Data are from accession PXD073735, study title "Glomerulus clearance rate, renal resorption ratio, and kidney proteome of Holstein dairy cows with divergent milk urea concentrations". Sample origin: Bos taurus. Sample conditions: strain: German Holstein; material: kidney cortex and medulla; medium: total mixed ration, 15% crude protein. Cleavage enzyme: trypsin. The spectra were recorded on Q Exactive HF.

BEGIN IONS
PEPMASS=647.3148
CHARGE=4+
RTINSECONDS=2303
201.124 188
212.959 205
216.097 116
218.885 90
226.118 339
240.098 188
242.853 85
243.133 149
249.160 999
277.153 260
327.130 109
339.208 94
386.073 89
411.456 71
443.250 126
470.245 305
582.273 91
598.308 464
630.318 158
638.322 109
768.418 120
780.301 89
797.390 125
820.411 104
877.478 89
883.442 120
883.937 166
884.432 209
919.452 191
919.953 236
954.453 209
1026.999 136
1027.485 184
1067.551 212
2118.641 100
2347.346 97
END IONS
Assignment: YIEQSQAEVYHNQLDAVQSAHR (confidence 90%)
Molecular formula: C111H168N34O38 | Monoisotopic mass: 2585.2259 Da | Precursor error: +1.6 ppm | Intensity explained: 52% | Organism: Bos taurus | Neutral mass: 2585.230 Da
Explained peaks: 216.097 int(QS), 243.133 int(IE), 249.160 a2, 277.153 b2, 470.245 y4, 598.308 y5, 768.418 y7, 883.442 y8, 883.937 y15++, 884.432 y15++ iso1, 919.452 y16++, 919.953 y16++ iso1, 1026.999 y18++